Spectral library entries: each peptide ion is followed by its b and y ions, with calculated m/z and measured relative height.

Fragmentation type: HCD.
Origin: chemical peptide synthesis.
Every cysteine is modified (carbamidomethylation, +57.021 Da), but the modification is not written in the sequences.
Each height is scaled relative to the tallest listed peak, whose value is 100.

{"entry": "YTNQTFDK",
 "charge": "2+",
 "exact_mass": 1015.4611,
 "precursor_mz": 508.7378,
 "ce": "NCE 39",
 "peaks": [[147.113, 58, "y1"], [262.140, 100, "y2"], [265.118, 27, "b2"], [379.161, 4, "b3"], [409.208, 93, "y3"], [507.220, 1, "b4"], [510.256, 87, "y4"], [638.314, 18, "y5"], [752.357, 60, "y6"], [853.405, 50, "y7"]]}

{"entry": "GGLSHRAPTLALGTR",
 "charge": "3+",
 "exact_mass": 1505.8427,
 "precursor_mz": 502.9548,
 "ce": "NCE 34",
 "peaks": [[115.050, 8, "b2"], [175.119, 63, "y1"], [228.134, 20, "b3"], [276.167, 9, "y2"], [304.667, 17, "b6++"], [315.166, 8, "b4"], [333.188, 41, "y3"], [340.185, 15, "b7++"], [388.712, 11, "b8++"], [439.236, 29, "b9++"], [446.272, 54, "y4"], [452.225, 19, "b5"], [495.778, 16, "b10++"], [517.309, 68, "y5"], [528.320, 16, "y10++"], [531.296, 16, "b11++"], [596.849, 49, "y11++"], [608.326, 13, "b6"], [630.393, 22, "y6"], [640.365, 100, "y12++"], [679.363, 14, "b7"], [731.441, 14, "y7"], [877.464, 7, "b9"]]}

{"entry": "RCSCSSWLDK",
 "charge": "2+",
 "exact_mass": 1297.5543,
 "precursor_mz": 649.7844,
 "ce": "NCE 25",
 "peaks": [[147.113, 67, "y1"], [262.140, 100, "y2"], [317.139, 5, "b2"], [375.224, 34, "y3"], [462.676, 7, "b7++"], [519.218, 9, "b8++"], [561.303, 11, "y4"], [564.202, 9, "b4"], [648.335, 6, "y5"], [651.234, 11, "b5"], [738.266, 37, "b6"], [924.345, 66, "b7"], [982.430, 4, "y8"], [1037.429, 97, "b8"], [1142.460, 4, "y9"], [1152.456, 99, "b9"]]}

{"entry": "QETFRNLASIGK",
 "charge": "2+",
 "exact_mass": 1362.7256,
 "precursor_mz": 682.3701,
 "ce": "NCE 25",
 "peaks": [[147.113, 45, "y1"], [204.134, 100, "y2"], [258.108, 14, "b2"], [317.218, 28, "y3"], [404.250, 50, "y4"], [475.287, 15, "y5"], [524.265, 25, "b9++"], [553.819, 29, "y10++"], [609.317, 17, "b11++"], [618.341, 18, "y11++"], [960.490, 54, "b8"], [1047.522, 53, "b9"], [1160.606, 88, "b10"], [1217.627, 35, "b11"]]}

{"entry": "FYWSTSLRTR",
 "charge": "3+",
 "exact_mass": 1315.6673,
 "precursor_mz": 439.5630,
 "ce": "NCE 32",
 "peaks": [[175.119, 7, "y1"], [273.180, 1, "y4++"], [276.167, 2, "y2"], [311.139, 2, "b2"], [316.696, 1, "y5++"], [367.219, 4, "y6++"], [410.735, 29, "y7++"], [432.268, 1, "y3"], [503.775, 100, "y8++"], [545.352, 1, "y4"], [585.307, 29, "y9++"], [632.384, 1, "y5"], [733.432, 3, "y6"], [820.464, 5, "y7"], [1006.543, 1, "y8"]]}

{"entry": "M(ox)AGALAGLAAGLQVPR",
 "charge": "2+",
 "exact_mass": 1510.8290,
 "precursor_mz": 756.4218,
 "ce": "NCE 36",
 "peaks": [[175.119, 39, "y1"], [219.080, 48, "b2"], [272.172, 29, "y2"], [276.101, 30, "b3"], [347.138, 39, "b4"], [460.222, 15, "b5"], [669.404, 13, "y6"], [740.441, 37, "y7"], [811.478, 56, "y8"], [981.584, 94, "y10"], [1052.621, 100, "y11"], [1165.705, 34, "y12"], [1293.764, 30, "y14"]]}

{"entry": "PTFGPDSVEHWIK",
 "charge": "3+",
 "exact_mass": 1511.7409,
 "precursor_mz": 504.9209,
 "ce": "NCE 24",
 "peaks": [[147.113, 18, "y1"], [199.108, 30, "b2"], [260.197, 6, "y2"], [292.171, 7, "y4++"], [356.692, 5, "y5++"], [403.198, 6, "b4"], [406.227, 3, "y6++"], [446.276, 9, "y3"], [449.743, 17, "y7++"], [534.243, 9, "b10++"], [555.783, 35, "y9++"], [583.335, 20, "y4"], [584.293, 56, "y10++"], [615.277, 12, "b6"], [627.283, 14, "b11++"], [657.828, 100, "y11++"], [683.825, 5, "b12++"], [702.309, 10, "b7"], [708.351, 68, "y12++"], [712.378, 33, "y5"], [801.378, 5, "b8"], [811.446, 7, "y6"], [898.478, 6, "y7"], [930.420, 3, "b9"], [1013.505, 3, "y8"], [1067.479, 2, "b10"], [1110.558, 3, "y9"], [1167.579, 6, "y10"]]}

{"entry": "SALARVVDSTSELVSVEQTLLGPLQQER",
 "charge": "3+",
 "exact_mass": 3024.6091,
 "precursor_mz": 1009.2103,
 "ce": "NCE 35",
 "peaks": [[159.076, 1, "b2"], [175.119, 11, "y1"], [272.160, 2, "b3"], [304.162, 4, "y2"], [343.198, 1, "b4"], [385.711, 2, "y6++"], [432.220, 7, "y3"], [499.299, 2, "b5"], [500.775, 1, "b10++"], [544.291, 2, "b11++"], [560.279, 6, "y4"], [598.367, 3, "b6"], [608.812, 11, "b12++"], [665.354, 9, "b13++"], [673.363, 1, "y5"], [697.436, 10, "b7"], [706.381, 1, "y12++"], [714.888, 4, "b14++"], [758.404, 4, "b15++"], [770.416, 41, "y6"], [799.431, 2, "y14++"], [812.462, 12, "b8"], [827.437, 100, "y7"], [872.460, 1, "b17++"], [899.495, 3, "b9"], [940.521, 36, "y8"], [987.013, 2, "b19++"], [1000.542, 6, "b10"], [1053.605, 13, "y9"], [1087.574, 3, "b11"], [1154.653, 10, "y10"], [1216.617, 19, "b12"], [1282.711, 7, "y11"], [1329.701, 11, "b13"], [1411.754, 9, "y12"], [1428.769, 18, "b14"], [1510.822, 1, "y13"], [1515.801, 4, "b15"], [1597.854, 4, "y14"], [1614.870, 6, "b16"], [1743.912, 3, "b17"]]}

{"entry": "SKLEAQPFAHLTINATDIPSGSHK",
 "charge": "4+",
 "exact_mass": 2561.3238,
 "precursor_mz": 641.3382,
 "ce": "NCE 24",
 "peaks": [[147.113, 5, "y1"], [216.134, 8, "b2"], [306.659, 47, "y6++"], [329.182, 7, "b6++"], [363.201, 7, "y7++"], [428.225, 3, "y4"], [471.238, 4, "y9++"], [515.257, 7, "y5"], [517.616, 4, "b14+++"], [541.295, 5, "b15+++"], [555.291, 3, "b10++"], [574.977, 4, "b16+++"], [612.310, 100, "y6"], [613.320, 34, "b17+++"], [635.999, 19, "y18+++"], [657.357, 6, "b6"], [662.356, 5, "b12++"], [670.844, 3, "y13++"], [702.364, 3, "y20+++"], [718.898, 6, "b13++"], [725.394, 9, "y7"], [727.386, 4, "y14++"], [745.378, 9, "y21+++"], [775.920, 18, "b14++"], [783.073, 11, "y22+++"], [795.915, 2, "y15++"], [811.438, 21, "b15++"], [840.421, 15, "y8"], [861.962, 5, "b16++"], [919.476, 70, "b17++"], [941.469, 3, "y9"], [953.495, 3, "y18++"], [976.018, 12, "b18++"]]}

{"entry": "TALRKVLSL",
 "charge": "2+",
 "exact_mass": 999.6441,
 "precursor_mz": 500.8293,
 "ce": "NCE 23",
 "peaks": [[132.102, 10, "y1"], [173.092, 31, "b2"], [219.134, 87, "y2"], [286.176, 3, "b3"], [332.218, 22, "y3"], [335.224, 6, "b6++"], [391.766, 70, "b7++"], [414.787, 17, "y7++"], [431.286, 3, "y4"], [435.282, 100, "b8++"], [442.277, 5, "b4"], [450.305, 10, "y8++"], [559.381, 6, "y5"], [570.372, 14, "b5"], [669.441, 49, "b6"], [715.482, 7, "y6"], [782.525, 86, "b7"], [828.567, 15, "y7"], [869.557, 6, "b8"]]}

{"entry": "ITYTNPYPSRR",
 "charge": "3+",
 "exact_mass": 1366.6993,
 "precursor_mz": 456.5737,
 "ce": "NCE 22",
 "peaks": [[175.119, 1, "y1"], [215.139, 11, "b2"], [258.156, 1, "y4++"], [388.214, 3, "y6++"], [445.236, 3, "y7++"], [495.759, 12, "y8++"], [515.305, 1, "y4"], [577.291, 100, "y9++"], [627.815, 80, "y10++"], [775.421, 1, "y6"]]}

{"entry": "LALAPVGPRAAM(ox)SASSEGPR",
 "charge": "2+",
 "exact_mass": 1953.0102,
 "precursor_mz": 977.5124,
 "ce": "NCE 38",
 "peaks": [[175.119, 16, "y1"], [185.128, 55, "b2"], [272.172, 13, "y2"], [298.213, 67, "b3"], [329.193, 100, "y3"], [369.250, 13, "b4"], [458.236, 5, "y4"], [545.268, 15, "y5"], [703.337, 30, "y7"], [790.369, 22, "y8"]]}